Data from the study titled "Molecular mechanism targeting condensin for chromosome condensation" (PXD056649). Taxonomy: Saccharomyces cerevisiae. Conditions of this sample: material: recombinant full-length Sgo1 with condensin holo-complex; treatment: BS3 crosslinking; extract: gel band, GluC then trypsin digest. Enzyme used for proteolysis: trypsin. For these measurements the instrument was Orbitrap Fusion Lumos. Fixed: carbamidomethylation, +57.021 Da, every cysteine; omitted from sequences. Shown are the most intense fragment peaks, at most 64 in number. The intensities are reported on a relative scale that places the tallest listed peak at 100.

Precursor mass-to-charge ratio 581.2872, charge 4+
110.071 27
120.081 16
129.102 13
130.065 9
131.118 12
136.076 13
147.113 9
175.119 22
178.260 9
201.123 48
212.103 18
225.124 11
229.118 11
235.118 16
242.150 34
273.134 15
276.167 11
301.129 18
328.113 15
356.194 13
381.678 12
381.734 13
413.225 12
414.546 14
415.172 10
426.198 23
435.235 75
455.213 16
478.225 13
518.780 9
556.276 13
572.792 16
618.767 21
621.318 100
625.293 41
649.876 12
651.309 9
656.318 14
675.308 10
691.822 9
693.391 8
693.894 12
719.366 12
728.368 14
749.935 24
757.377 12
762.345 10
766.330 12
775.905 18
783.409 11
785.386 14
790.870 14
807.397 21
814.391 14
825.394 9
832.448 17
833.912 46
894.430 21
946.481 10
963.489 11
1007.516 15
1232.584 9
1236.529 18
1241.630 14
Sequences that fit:
- LQNWNPNVDPHIKDTDPYR (0.99)
Chemical formula: C103H152N30O32
Monoisotopic mass: 2321.1189 Da
Explained intensity: 54%
Bonds covered: 13 of 18
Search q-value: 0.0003
From protein: U1 small nuclear ribonucleoprotein 70 kDa homolog (SNP1, Q00916)
Measured neutral mass: 2321.120 Da
Marked peaks: H immonium at 110.071, Y immonium at 136.076, y1 at 175.119, int NP at 212.103, b2-NH3 at 225.124, int PH at 235.118, b2 at 242.150, int NW-CO at 273.134, int NW at 301.129, b3 at 356.194, y10+++ at 414.546, int NWN at 415.172, int PNVD at 426.198, y3 at 435.235, y14+++ at 556.276, y9++ at 572.792, y10++ at 621.318, y5 at 651.309, b5 at 656.318, y12-H2O++ at 719.366, y12++ at 728.368, y6 at 766.330, y13++ at 785.386, y14-NH3++ at 825.394, y14++ at 833.912, y7 at 894.430, y8 at 1007.516, y10 at 1241.630